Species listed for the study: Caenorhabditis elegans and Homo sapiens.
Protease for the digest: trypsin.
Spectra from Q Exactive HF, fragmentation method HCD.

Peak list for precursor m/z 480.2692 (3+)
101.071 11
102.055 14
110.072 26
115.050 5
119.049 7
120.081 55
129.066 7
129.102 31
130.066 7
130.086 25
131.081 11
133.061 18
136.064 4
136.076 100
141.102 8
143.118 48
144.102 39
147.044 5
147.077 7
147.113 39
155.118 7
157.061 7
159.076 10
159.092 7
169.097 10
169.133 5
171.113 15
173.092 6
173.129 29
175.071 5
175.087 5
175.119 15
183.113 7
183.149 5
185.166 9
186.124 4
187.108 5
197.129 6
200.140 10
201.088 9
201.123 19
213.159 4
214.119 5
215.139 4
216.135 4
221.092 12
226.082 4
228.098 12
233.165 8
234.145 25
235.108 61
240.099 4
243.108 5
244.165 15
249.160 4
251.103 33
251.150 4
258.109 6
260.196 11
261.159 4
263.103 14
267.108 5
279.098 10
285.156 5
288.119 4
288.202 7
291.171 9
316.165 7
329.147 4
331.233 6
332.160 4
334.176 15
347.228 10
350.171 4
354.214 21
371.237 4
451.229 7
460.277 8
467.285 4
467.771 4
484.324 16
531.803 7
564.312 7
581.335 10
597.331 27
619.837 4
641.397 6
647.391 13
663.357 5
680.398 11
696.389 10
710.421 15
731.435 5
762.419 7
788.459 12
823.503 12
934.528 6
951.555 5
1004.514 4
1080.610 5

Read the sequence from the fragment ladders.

Precursor m/z = 480.2692, charge = 3+, neutral mass = 1437.786 Da.

y-ion ladder, read starting at the C-terminus, from H2O plus a proton (19.018):
y1 147.113: +128.095 = K
y2 260.196: +113.083 = L/I
y3 331.233: +71.037 = A
y4 460.277: +129.044 = E
y5 597.331: +137.054 = H
y6 710.421: +113.090 = L/I
y7 823.503: +113.082 = L/I
y8 951.555: +128.052 = Q
y9 1080.610: +129.055 = E
The gap from the last y ion to the whole peptide (MH+) is 358.18, which corresponds to a gap (residues unknown)

Combined: <358.18>EQLLHEALK. These steps give only the mass of each gap. L stands for leucine or isoleucine, which have the same mass.

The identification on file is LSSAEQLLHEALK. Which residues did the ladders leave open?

LSSA accounts for the 358.18 gap (calc. 358.185).
Its calculated mass is 1437.783 Da, and the precursor gives 1437.786.

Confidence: 99%
Peak identities:
ion	m/z
Imm-Q	101.071
Imm-E	102.055
Imm-H	110.072
y1-H2O	129.102
y1-NH3	130.086
y1	147.113
a2	173.129
b2-H2O	183.113
b2	201.123
y2	260.196
int(SAE)	288.119
int(AEQ)	329.147
y3	331.233
int(LHEA)	451.229
y4	460.277
y8-NH3^2	467.771
y9-H2O^2	531.803
y5	597.331
y11^2	619.837
y12^2	663.357
y6	710.421
y7	823.503
y8-NH3	934.528
y8	951.555
y9	1080.610